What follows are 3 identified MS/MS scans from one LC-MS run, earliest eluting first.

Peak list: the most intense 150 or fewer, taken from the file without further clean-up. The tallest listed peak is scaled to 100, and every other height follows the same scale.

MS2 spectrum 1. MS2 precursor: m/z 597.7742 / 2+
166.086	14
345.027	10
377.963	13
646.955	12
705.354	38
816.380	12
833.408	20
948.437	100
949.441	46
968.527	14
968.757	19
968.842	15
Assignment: VM[Oxidation]DQSINESR (90%)
Bond coverage: 3 of 9
Observed mass: 1193.534 Da
Order taken from the database: V1-M2, S5-R10
What each peak is:
y6	705.354
y7 +Q	833.408
y8 +D	948.437
y7-NH3	816.380
y8 M+1	949.441

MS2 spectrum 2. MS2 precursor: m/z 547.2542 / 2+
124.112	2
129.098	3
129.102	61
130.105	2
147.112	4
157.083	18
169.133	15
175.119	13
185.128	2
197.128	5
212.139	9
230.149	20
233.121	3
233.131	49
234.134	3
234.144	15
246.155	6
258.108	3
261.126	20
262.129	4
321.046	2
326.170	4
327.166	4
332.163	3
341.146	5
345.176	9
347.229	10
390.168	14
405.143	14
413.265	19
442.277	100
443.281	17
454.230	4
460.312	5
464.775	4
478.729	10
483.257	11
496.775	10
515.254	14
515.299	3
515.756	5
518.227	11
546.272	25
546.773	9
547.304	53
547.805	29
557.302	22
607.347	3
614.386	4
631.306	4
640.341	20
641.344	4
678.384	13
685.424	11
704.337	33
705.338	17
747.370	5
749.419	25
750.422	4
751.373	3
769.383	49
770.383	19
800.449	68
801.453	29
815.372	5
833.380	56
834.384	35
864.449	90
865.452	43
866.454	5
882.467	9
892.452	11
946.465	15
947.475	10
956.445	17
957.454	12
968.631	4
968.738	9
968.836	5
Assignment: M[Oxidation]LEM[Oxidation]DPVAR (99%)
Bond coverage: 7 of 8
Observed mass: 1092.494 Da
Order taken from the database: P6-V7
What each peak is:
y1 +R	175.119
y2 +A	246.155
y4 +PV	442.277
y5 +D	557.302
y6 +M[Oxidation]	704.337
y7 +E	833.380
y8 +L	946.465
b2 +M[Oxidation]L	261.126
b3 +E	390.168
y6-CH4SO	640.341
y7-CH4SO	769.383
y7-H2O	815.372
y8-CH4SO	882.467
b2-CH4SO	197.128
b3-CH4SO	326.170
a2	233.131
parent-CH4SO++	515.254
a2 M+1	234.134
b2 M+1	262.129
y4 M+1	443.281
parent-CH4SO++ M+1	515.756
y6-CH4SO M+1	641.344
y6 M+1	705.338
y7-CH4SO M+1	770.383
y7 M+1	834.384
y8 M+1	947.475
Likely also present: TKDAAM[Oxidation]ILSK, 2+, precursor 547.30. Ions: y1 147.112, b2 230.149, y2 234.144, b3 345.176, y3 347.229, y4 460.312, y5 607.347, y6 678.384, b7 747.370, y7 749.419, y8 864.449

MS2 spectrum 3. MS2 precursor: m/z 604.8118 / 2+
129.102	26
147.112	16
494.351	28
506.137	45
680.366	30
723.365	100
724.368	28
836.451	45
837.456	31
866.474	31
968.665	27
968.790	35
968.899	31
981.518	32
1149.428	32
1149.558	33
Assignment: DEKIFSEAAAK (90%)
Bond coverage: 3 of 10
Observed mass: 1207.609 Da
Order taken from the database: D1-K3, F5-A10
What each peak is:
y1 +K	147.112
y7	723.365
y8 +I	836.451
y1-H2O	129.102
y7 M+1	724.368
y8 M+1	837.456

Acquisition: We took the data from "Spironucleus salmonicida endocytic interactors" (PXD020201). Sample species: Spironucleus salmonicida. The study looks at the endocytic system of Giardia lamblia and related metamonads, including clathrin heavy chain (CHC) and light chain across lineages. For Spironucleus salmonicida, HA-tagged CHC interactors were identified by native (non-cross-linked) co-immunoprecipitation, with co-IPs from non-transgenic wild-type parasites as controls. The sample: extract: native anti-HA co-immunoprecipitation eluate. Protein cleavage by trypsin. Instrument for these spectra: Orbitrap Fusion Lumos.